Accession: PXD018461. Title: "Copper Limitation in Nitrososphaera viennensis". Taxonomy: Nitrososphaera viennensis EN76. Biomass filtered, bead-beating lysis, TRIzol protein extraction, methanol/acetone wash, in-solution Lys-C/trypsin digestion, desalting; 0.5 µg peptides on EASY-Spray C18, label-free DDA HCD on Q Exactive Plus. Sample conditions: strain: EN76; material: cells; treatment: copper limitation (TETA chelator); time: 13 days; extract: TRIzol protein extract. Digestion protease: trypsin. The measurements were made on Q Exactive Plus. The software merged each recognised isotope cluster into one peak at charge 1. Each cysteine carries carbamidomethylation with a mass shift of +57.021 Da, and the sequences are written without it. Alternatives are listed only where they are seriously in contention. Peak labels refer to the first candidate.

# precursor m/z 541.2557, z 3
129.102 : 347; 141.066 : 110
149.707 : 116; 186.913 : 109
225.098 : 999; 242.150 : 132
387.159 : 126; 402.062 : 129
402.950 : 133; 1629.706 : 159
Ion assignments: y1-18 (129.10), b2 (225.10)
Proposed peptide: SHYLDDDKQELMK
ID confidence: possible
Not ruled out: n/a